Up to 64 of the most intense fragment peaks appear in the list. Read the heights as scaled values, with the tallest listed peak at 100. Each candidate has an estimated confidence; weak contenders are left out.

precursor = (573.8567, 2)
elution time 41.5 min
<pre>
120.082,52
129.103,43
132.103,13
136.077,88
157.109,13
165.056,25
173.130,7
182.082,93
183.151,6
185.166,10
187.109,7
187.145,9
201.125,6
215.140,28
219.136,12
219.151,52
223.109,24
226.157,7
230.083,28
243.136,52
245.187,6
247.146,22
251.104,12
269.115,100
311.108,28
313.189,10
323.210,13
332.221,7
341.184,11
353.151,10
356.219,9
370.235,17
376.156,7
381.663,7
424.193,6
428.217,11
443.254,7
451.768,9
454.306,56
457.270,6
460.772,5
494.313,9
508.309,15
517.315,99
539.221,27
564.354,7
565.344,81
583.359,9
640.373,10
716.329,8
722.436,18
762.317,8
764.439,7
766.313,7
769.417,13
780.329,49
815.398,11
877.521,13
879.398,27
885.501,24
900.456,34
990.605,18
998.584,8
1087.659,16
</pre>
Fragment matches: y1 +L (132.103) | y4 +IRY (564.354) | y6 +AE (764.439) | y7 +L (877.521) | y8 +L (990.605) | b5 (583.359) | b8++ +IRY (508.309) | b4-NH3++ (219.151) | b8-NH3 (998.584) | parent-NH3++ (565.344) | Y immonium (136.077)
Peptide: RLLAEIRYL [moderate] or RLLAERIYL [very weak]
These differ by one swap of neighbours.
Measured neutral mass: 1145.699 Da

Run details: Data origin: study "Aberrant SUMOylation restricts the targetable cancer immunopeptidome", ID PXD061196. Derived from Homo sapiens. The study asks how aberrant SUMOylation shapes the HLA class-I immunopeptidome of lymphoma and other cancer cells. A panel of lymphoma cell lines was profiled by HLA-I ligandomics, and selected lines were treated with the SUMOylation inhibitor subasumstat (TAK-981), IFN-gamma or both. This deposit holds a single HLA class-I ligand run from one untreated panel cell line. Cells lysed in 1% CHAPS; HLA-A/B/C complexes immunopurified with W6/32 antibody, peptides eluted with 1% TFA, C18 desalted; nano-LC-MS/MS data-dependent acquisition on Orbitrap, unspecific Byonic search with netMHCpan binding assignment. Sample details: strain: Karpas-1106P; material: cells (cell line); health: primary mediastinal large B-cell lymphoma; extract: HLA class-I bound peptides (W6/32 immunopurification). The spectra come from peptides that were not subjected to protease digestion. For these measurements the instrument was Q Exactive and fragmentation was done by HCD.